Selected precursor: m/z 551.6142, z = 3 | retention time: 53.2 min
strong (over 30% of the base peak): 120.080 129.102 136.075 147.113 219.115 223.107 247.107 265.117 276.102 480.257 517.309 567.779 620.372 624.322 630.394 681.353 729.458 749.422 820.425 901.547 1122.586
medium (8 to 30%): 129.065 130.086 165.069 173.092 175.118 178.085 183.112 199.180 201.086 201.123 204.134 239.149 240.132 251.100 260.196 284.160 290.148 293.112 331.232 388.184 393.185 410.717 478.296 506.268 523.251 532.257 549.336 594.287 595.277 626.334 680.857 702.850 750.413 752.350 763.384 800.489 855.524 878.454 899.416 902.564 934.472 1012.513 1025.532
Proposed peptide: EYLLAENPKDFGTR
Confidence: near certain
Modifications: none; Protein: Uncharacterized protein (A0A7M7TCT7); Residues: 1122-1135; Protein's organism: Nasonia vitripennis
Peak labels: 175.12 (y_1), 480.26 (y_4), 595.28 (y_5), 820.43 (y_7), 410.72 (y_7^2+), 934.47 (y_8), 532.26 (y_9^2+), 567.78 (y_10^2+), 624.32 (y_11^2+), 680.86 (y_12^2+), 293.11 (b_2), 523.25 (y_9-H2O^2+), 388.18 (b_3-H2O), 265.12 (a_2), 120.08 (immonium F), 136.08 (immonium Y), 681.35 (y_12^2+ 13C)
Probably co-isolated: VTTAVLSIAAR/2 at m/z 551.33, with 201.12 (b_2), 517.31 (y_5), 630.39 (y_6), 729.46 (y_7), 901.55 (y_9)

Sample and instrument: Sample: Nasonia vitripennis. Digestion protease: trypsin. The mass spectrometer was Q Exactive HF.